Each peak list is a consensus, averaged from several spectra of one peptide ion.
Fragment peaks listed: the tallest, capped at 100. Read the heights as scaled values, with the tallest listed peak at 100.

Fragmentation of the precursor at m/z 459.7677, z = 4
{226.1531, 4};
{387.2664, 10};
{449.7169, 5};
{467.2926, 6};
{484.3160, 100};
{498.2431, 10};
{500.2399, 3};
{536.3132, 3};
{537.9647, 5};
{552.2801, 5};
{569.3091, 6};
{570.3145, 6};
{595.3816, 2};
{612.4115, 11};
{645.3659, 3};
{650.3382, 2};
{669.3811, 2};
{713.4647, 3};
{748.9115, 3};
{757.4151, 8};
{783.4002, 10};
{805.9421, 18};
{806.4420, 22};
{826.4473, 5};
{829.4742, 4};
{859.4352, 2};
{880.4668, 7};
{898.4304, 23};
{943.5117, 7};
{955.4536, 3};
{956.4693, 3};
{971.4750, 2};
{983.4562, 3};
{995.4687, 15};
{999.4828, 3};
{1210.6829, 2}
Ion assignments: 387.2664 is y3 +VLR | 484.3160 is y4 +P | 612.4115 is y5 +K | 713.4647 is y6 +T | 943.5117 is y8 +DD | 1210.6829 is y11 +PAV | 757.4151 is y13 2+ +FR | 805.9421 is y14 2+ +P | 226.1531 is b2 +KP | 467.2926 is y4-NH3 | 595.3816 is y5-NH3 | 748.9115 is y13-NH3 2+ | 569.3091 is int PFRPA | 806.4420 is y14 2+ isotope
Peptide: KPPFRPAVDDTKPVLR
Match confidence: very high
PTMs: none
Theoretical neutral mass: 1835.0418 Da
Stretches of unproven order: K1-P2, F4-R5, P6-V8, V14-R16

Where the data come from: Sample origin: Zea mays. Fragmentation was done with CID.